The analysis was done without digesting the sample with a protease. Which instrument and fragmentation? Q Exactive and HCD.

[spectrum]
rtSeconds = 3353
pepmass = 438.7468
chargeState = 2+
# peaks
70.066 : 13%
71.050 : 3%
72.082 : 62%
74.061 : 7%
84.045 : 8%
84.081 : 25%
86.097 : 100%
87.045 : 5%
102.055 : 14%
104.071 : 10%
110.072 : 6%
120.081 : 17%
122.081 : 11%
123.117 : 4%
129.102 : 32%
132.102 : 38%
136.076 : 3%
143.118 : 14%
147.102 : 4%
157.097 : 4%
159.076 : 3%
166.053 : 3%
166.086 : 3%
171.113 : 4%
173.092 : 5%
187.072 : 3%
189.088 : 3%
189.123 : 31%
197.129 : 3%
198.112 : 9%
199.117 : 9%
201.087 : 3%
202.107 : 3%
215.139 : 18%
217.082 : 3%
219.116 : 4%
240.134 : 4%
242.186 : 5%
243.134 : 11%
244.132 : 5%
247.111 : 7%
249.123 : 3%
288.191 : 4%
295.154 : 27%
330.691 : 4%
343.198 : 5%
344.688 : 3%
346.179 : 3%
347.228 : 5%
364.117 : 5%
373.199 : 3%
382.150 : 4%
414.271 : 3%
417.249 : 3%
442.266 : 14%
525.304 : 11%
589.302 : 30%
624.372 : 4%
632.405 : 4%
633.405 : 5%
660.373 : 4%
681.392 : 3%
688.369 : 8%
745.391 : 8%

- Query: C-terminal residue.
  Leucine or isoleucine, written L/I.

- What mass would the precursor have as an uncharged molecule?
  The calculation (m/z − 1.00728) × 2 returns 875.479 Da.

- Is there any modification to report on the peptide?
  Yes (oxidation on M5).

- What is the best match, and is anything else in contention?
  KDVVM(+15.99)VGL (almost certain, 99%)

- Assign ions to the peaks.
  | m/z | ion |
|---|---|
| 86.097 | Imm-L/I |
| 72.082 | Imm-V |
| 132.102 | y1 |
| 129.102 | internal VG-CO |
| 189.123 | y2 |
| 589.302 | b5 |
| 295.154 | b5 2+ |
| 84.081 | Imm-K-NH3 |
| 442.266 | b4 |
| 525.304 | b5-CH4SO |
| 745.391 | b7 |
| 688.369 | b6 |
| 247.111 | internal VM(+15.99) |
| 343.198 | b3 |
| 244.132 | b2 |
| 624.372 | b6-CH4SO |
| 288.191 | y3 |
| 660.373 | a6 |
| 171.113 | y2-H2O |
| 157.097 | internal VG |
| 219.116 | internal VM(+15.99)-CO |
| 346.179 | internal VVM(+15.99) |
| 414.271 | a4 |
| 681.392 | b7-CH4SO |
| 373.199 | b7 2+ |
| 344.688 | b6 2+ |

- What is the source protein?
  Condensin-2 complex subunit G2 (NCAPG2, Q86XI2), residues 889 to 896.

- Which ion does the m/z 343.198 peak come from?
  The ion b3 gives the peak at m/z 343.198; it corresponds to the first 3 residues (KDV), charge 1+.

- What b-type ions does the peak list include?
  b2, b3, b4, b5, b6 and b7.

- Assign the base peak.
  It is Imm-L/I at m/z 86.097: the immonium ion of leucine or isoleucine.